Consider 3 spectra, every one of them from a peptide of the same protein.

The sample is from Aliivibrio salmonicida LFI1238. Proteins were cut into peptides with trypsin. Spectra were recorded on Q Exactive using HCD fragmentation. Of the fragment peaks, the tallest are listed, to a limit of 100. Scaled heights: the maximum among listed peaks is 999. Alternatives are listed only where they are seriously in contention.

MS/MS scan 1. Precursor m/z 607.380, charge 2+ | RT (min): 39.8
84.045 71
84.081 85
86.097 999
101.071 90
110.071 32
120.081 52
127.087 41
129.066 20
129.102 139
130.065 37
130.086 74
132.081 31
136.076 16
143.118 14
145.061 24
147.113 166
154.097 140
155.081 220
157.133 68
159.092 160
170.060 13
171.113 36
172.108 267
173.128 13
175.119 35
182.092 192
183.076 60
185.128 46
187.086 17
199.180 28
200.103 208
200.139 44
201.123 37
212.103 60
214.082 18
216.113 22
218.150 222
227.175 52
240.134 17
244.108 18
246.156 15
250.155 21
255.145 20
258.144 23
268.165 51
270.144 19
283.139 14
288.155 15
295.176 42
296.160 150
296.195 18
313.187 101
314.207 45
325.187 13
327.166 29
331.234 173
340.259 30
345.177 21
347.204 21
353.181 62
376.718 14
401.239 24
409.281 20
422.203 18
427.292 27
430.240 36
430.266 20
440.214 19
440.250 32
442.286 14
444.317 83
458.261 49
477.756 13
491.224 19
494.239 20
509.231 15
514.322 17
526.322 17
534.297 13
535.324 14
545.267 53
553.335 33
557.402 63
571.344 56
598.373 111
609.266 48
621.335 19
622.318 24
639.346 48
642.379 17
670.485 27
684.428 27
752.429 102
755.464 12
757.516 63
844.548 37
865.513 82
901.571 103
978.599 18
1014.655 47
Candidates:
1. QALGSSLLIIAK [99%]
Peak annotations: 84.045 = immonium Q-17, 84.081 = immonium K-17, 86.097 = immonium L/I, 101.071 = a1, 129.102 = y1-18, 130.086 = y1-17, 143.118 = internal LG-28, 145.061 = internal GS, 147.113 = y1, 157.133 = internal AL-28, 171.113 = internal LG, 172.108 = a2, 182.092 = b2-18, 183.076 = b2-17, 185.128 = internal AL, 199.180 = internal LL-28, 200.103 = b2, 200.139 = y2-18, 201.123 = y2-17, 218.150 = y2, 227.175 = internal LL, 240.134 = internal LGS-18, 258.144 = internal LGS, 270.144 = internal SSL-18, 288.155 = internal SSL, 295.176 = b3-18, 296.160 = b3-17, 313.187 = b3, 314.207 = y3-17, 331.234 = y3, 340.259 = internal LLI, 345.177 = internal LGSS, 353.181 = b4-17, 401.239 = internal SSLL, 427.292 = y4-17, 440.214 = b5-17, 442.286 = y9-18^2, 444.317 = y4, 557.402 = y5, 598.373 = prec-18^2, 639.346 = b7-18, 670.485 = y6, 752.429 = b8-18, 757.516 = y7, 844.548 = y8, 865.513 = b9-18, 901.571 = y9, 978.599 = b10-18, 1014.655 = y10

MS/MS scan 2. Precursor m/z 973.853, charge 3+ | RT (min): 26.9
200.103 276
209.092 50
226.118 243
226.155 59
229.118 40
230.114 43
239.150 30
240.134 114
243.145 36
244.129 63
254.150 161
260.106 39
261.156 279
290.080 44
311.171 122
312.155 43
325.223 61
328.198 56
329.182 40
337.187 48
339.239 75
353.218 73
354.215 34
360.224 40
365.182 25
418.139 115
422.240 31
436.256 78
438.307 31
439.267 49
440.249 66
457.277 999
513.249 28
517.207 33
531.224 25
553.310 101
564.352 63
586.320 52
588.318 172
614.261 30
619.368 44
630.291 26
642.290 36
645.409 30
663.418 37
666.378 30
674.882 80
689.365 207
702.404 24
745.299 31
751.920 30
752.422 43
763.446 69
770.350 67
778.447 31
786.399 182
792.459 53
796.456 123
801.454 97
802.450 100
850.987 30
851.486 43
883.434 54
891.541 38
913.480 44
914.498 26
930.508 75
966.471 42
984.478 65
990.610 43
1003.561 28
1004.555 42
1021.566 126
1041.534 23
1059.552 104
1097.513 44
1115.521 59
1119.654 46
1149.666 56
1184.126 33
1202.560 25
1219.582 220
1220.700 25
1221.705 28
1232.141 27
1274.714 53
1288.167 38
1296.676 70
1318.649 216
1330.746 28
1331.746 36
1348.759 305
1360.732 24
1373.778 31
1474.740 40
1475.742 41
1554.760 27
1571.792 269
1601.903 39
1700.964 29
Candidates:
1. AQKPQPIKVETQPGVVC(+57.02)EQITMPVNK [99%]
Peak annotations: 200.103 = b2, 226.118 = internal PQ, 226.155 = internal KP, 229.118 = internal VE, 230.114 = internal TQ, 243.145 = y2-18, 244.129 = y2-17, 254.150 = internal PGV, 260.106 = internal VC(+57.02), 261.156 = y2, 290.080 = internal C(+57.02)E, 311.171 = b3-17, 328.198 = b3, 339.239 = internal PIK, 353.218 = internal PGVV, 354.215 = internal QKP, 360.224 = y3, 418.139 = internal C(+57.02)EQ, 436.256 = internal PQPI, 438.307 = internal PIKV, 439.267 = y4-18, 440.249 = y4-17, 457.277 = y4, 513.249 = internal PGVVC(+57.02), 517.207 = internal VC(+57.02)EQ, 531.224 = internal C(+57.02)EQI, 553.310 = b5, 564.352 = internal PQPIK, 588.318 = y5, 642.290 = internal PGVVC(+57.02)E, 663.418 = internal PQPIKV, 674.882 = b12^2, 689.365 = y6, 751.920 = b14^2, 752.422 = b14^2 13C, 763.446 = b7, 786.399 = y14^2, 801.454 = b15^2, 802.450 = y7, 850.987 = b16^2, 851.486 = b16^2 13C, 891.541 = b8, 913.480 = y8-17, 930.508 = y8, 990.610 = b9, 1041.534 = y9-18, 1059.552 = y9, 1119.654 = b10, 1184.126 = y21^2, 1202.560 = y10-17, 1219.582 = y10, 1220.700 = b11, 1221.705 = b11 13C, 1232.141 = b22^2, 1288.167 = y23-17^2, 1296.676 = y23^2, 1318.649 = y11, 1330.746 = b12-18, 1331.746 = b12-18 13C, 1348.759 = b12, 1360.732 = y24^2, 1474.740 = y13, 1475.742 = y13 13C, 1554.760 = y14-17, 1571.792 = y14, 1601.903 = b15, 1700.964 = b16

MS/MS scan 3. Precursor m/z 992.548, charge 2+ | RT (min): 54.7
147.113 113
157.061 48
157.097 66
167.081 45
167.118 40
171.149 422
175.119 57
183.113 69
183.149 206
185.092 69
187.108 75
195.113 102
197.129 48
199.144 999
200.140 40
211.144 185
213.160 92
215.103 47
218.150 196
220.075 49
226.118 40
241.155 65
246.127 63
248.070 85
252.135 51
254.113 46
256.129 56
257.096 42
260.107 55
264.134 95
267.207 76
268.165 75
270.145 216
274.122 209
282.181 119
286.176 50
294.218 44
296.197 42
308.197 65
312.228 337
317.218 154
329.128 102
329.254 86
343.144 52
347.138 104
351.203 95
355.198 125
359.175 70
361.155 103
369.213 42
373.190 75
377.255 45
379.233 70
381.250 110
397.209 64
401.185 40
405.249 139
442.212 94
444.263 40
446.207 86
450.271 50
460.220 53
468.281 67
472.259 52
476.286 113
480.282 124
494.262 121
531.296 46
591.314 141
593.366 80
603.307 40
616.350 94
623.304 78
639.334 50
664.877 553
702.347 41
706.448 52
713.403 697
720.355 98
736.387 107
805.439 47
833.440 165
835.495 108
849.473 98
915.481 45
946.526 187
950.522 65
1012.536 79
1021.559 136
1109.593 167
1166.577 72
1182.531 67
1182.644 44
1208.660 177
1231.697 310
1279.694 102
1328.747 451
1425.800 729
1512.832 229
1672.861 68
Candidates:
1. VVLC(+57.02)SPPPIADEILYVAK [99%]
Peak annotations: 147.113 = y1, 157.097 = internal SP-28, 167.081 = internal SP-18, 167.118 = internal PP-28, 171.149 = a2, 183.149 = internal PI-28, 185.092 = internal SP, 195.113 = internal PP, 199.144 = b2, 200.140 = y2-18, 211.144 = internal PI, 213.160 = internal VL, 218.150 = y2, 220.075 = internal C(+57.02)S-28, 246.127 = internal LC(+57.02)-28, 248.070 = internal C(+57.02)S, 274.122 = internal LC(+57.02), 282.181 = internal PIA, 294.218 = b3-18, 308.197 = internal PPI, 312.228 = b3, 317.218 = y3, 343.144 = internal LC(+57.02)S-18, 361.155 = internal LC(+57.02)S, 373.190 = internal VLC(+57.02), 379.233 = internal PPIA, 397.209 = internal PIAD, 405.249 = internal PPPI, 444.263 = a4, 460.220 = internal VLC(+57.02)S, 472.259 = b4, 476.286 = internal PPPIA, 480.282 = y4, 494.262 = internal PPIAD, 591.314 = internal PPPIAD, 593.366 = y5, 616.350 = y11^2, 623.304 = internal PPIADE, 639.334 = internal PIADEI, 664.877 = y12^2, 706.448 = y6, 713.403 = y13^2, 835.495 = y7, 950.522 = y8, 1021.559 = y9, 1231.697 = y11, 1328.747 = y12, 1425.800 = y13, 1512.832 = y14, 1672.861 = y15

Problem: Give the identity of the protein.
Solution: Histidinol dehydrogenase (hisD, B6EJ88).

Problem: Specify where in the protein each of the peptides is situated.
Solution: AQKPQPIKVETQPGVVCEQITMPVNK (98-123), VVLCSPPPIADEILYVAK (154-171), QALGSSLLIIAK (297-308).

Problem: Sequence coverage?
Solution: Coverage = 56/431 residues = 13%.